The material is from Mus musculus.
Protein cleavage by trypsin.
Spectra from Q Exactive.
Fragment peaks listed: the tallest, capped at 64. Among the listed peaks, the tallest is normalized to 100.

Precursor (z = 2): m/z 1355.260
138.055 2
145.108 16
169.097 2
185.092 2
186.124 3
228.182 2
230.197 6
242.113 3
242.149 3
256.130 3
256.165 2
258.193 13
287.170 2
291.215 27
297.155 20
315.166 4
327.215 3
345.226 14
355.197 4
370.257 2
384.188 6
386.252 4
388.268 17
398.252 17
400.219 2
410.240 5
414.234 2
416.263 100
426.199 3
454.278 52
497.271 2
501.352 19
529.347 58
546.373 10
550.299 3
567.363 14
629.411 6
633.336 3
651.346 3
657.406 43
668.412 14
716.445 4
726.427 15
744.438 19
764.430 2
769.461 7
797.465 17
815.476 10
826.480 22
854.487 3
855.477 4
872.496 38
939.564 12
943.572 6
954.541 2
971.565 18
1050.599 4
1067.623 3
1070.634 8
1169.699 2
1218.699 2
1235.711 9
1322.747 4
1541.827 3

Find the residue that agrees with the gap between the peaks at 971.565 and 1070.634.
The gap is 99.069, which matches valine (V), residue mass 99.068.

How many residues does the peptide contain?
Number of residues: 24.

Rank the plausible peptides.
1. (+144.10)-ISALQSAGVVVSMSPAQLGTTIYK(+144.10) [99%]

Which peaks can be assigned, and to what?
* 145.108 = intact tag
* 169.097 = int PA
* 185.092 = int SP
* 230.197 = a1
* 242.149 = int LQ
* 256.130 = int SPA
* 256.165 = int GVV
* 258.193 = b1
* 291.215 = y1
* 297.155 = int PAQ
* 315.166 = int SAGV
* 327.215 = b2-H2O
* 345.226 = b2
* 384.188 = int SPAQ
* 388.268 = a3
* 398.252 = b3-H2O
* 400.219 = int SALQ
* 410.240 = int PAQL
* 416.263 = b3
* 454.278 = y2
* 501.352 = a4
* 529.347 = b4
* 567.363 = y3
* 629.411 = a5
* 657.406 = b5
* 668.412 = y4
* 716.445 = a6
* 726.427 = b6-H2O
* 744.438 = b6
* 769.461 = y5
* 797.465 = b7-H2O
* 815.476 = b7
* 826.480 = y6
* 854.487 = b8-H2O
* 855.477 = b8-NH3
* 872.496 = b8
* 939.564 = y7
* 943.572 = a9
* 954.541 = b9-NH3
* 971.565 = b9
* 1050.599 = y8-NH3
* 1067.623 = y8
* 1070.634 = b10
* 1169.699 = b11
* 1235.711 = y10
* 1322.747 = y11

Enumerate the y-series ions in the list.
y1, y2, y3, y4, y5, y6, y7, y8, y10 and y11.

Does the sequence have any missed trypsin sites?
None were missed.